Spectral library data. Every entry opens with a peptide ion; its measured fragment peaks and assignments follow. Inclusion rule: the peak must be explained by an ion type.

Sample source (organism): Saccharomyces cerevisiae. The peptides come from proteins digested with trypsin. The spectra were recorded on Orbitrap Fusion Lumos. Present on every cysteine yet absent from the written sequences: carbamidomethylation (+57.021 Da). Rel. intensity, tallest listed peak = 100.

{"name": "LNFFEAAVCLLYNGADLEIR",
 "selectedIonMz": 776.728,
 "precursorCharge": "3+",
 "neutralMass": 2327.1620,
 "peaks": [[120.081, 6, "immonium F"], [133.043, 13, "immonium C(cam)"], [136.076, 35, "immonium Y"], [175.119, 12, "y1"], [211.108, 7, "b2-NH3"], [228.134, 30, "b2"], [246.127, 8, "int. CL-CO"], [260.106, 4, "int. VC"], [274.122, 8, "int. CL"], [278.113, 5, "int. YN"], [288.203, 22, "y2"], [331.144, 4, "int. AVC"], [348.156, 5, "int. FEA"], [373.191, 4, "int. VCL"], [375.203, 13, "b3"], [387.206, 9, "int. CLL"], [417.246, 11, "y3"], [444.228, 4, "y8++"], [530.330, 33, "y4"], [645.358, 30, "y5"], [651.313, 5, "b5"], [705.326, 6, "b6-NH3"], [716.396, 17, "y6"], [722.352, 10, "b6"], [773.417, 77, "y7"], [793.389, 21, "b7"], [870.433, 18, "y8-NH3"], [875.432, 8, "b8-NH3"], [887.459, 99, "y8"], [892.457, 18, "b8"], [1032.513, 3, "y9-H2O"], [1033.498, 24, "y9-NH3"], [1035.469, 5, "b9-NH3"], [1050.523, 100, "y9"], [1146.583, 7, "y10-NH3"], [1163.607, 27, "y10"], [1165.583, 9, "b10"], [1276.688, 8, "y11"], [1436.723, 7, "y12"]]}
How sure: 99%

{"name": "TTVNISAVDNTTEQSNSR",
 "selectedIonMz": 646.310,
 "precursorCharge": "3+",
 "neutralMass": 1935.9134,
 "peaks": [[175.108, 29, "a2"], [175.119, 36, "y1"], [185.092, 36, "b2-H2O"], [203.102, 38, "b2"], [284.160, 31, "b3-H2O"], [315.166, 18, "int. TVN"], [416.214, 19, "b4"], [463.226, 48, "y4"], [529.297, 23, "b5"], [591.285, 81, "y5"], [720.327, 100, "y6"], [821.375, 97, "y7"], [922.419, 19, "y8"], [1134.468, 28, "y10-NH3"], [1151.491, 19, "y10"]]}
How sure: 99%